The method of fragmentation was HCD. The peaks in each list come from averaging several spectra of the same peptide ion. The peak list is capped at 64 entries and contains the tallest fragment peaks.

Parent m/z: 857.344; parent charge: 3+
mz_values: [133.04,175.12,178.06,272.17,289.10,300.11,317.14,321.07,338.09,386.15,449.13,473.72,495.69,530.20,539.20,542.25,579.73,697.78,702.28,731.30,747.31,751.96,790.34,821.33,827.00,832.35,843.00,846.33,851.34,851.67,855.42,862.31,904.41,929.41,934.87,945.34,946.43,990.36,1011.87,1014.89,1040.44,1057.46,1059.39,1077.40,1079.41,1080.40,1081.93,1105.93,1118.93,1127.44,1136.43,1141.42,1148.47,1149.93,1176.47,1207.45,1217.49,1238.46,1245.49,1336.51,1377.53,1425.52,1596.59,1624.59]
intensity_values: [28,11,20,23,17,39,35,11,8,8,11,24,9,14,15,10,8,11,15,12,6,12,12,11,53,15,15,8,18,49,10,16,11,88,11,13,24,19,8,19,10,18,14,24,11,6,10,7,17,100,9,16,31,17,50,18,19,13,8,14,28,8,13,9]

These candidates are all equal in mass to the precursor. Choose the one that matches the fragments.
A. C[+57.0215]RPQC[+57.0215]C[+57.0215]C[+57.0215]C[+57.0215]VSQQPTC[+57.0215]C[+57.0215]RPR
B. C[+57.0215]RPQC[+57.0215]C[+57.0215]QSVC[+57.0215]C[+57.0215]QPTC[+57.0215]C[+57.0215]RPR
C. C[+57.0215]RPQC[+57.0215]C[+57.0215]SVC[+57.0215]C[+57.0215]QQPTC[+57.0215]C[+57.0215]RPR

C[+57.0215]RPQC[+57.0215]C[+57.0215]QSVC[+57.0215]C[+57.0215]QPTC[+57.0215]C[+57.0215]RPR, option B. b and y ions that find a matching peak: 13 for A, 21 for B and 13 for C.

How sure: 0.99
Peak labels: [(133.04, "a1"), (175.12, "y1"), (272.17, "y2"), (289.10, "QC[+57.0215] internal"), (300.11, "b2-NH3"), (317.14, "b2"), (321.07, "C[+57.0215]C[+57.0215] internal"), (386.15, "PQC[+57.0215] internal"), (449.13, "QC[+57.0215]C[+57.0215] internal"), (473.72, "y7++"), (495.69, "b7++"), (530.20, "b8-H2O++"), (539.20, "b8++"), (542.25, "b4"), (579.73, "b9-H2O++"), (697.78, "y10++"), (702.28, "b5"), (731.30, "y5-NH3"), (747.31, "y11++"), (751.96, "y17+++"), (832.35, "y6-NH3"), (851.34, "precursor-H2O+++"), (851.67, "precursor-NH3+++"), (862.31, "b6"), (929.41, "y7-NH3"), (934.87, "y14++"), (946.43, "y7"), (990.36, "b7"), (1014.89, "y15++"), (1057.46, "y8-NH3"), (1059.39, "b8-H2O"), (1077.40, "b8"), (1118.93, "y17-NH3++"), (1127.44, "y17++"), (1141.42, "b17-NH3++"), (1148.47, "a9"), (1149.93, "b17++"), (1176.47, "b9"), (1217.49, "y9-NH3"), (1336.51, "b10"), (1377.53, "y10-NH3"), (1596.59, "a12"), (1624.59, "b12")]